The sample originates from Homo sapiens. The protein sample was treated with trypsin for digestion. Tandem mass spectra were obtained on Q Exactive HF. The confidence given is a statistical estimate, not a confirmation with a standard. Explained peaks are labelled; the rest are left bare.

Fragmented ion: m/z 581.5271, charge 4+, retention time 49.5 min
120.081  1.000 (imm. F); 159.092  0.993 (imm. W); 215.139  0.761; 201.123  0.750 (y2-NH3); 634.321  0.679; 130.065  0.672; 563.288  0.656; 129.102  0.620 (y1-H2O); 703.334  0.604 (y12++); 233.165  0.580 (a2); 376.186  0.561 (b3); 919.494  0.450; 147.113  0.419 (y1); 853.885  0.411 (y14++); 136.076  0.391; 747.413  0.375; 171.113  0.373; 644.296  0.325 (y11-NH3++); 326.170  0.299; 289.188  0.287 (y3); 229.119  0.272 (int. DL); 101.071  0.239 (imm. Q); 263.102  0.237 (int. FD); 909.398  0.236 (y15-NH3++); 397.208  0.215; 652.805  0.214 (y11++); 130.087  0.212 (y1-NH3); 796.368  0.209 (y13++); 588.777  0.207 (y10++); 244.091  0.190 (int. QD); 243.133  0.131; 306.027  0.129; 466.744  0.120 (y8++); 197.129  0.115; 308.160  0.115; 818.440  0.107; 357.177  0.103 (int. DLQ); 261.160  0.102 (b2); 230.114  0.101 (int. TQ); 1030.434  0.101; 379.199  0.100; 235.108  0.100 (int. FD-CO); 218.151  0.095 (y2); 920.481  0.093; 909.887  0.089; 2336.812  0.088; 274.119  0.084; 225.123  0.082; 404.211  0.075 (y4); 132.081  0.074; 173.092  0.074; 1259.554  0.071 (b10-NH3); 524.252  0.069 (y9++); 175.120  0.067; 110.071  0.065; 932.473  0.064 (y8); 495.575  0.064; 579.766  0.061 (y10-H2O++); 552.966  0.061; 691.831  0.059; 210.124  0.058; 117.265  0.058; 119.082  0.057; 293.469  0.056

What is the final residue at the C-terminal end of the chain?
Lysine, K.

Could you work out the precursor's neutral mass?
The m/z less the proton mass (1.00728), all multiplied by 4, is 2322.079 Da.

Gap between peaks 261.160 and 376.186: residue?
Subtraction gives 115.026, which matches the residue mass of aspartate (D) (115.027).

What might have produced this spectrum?
IFDLQDWTQEDERDKDAAK
Assignment confidence: 99%

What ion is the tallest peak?
The peak at m/z 120.081 belongs to imm. F, i.e. the immonium ion of phenylalanine.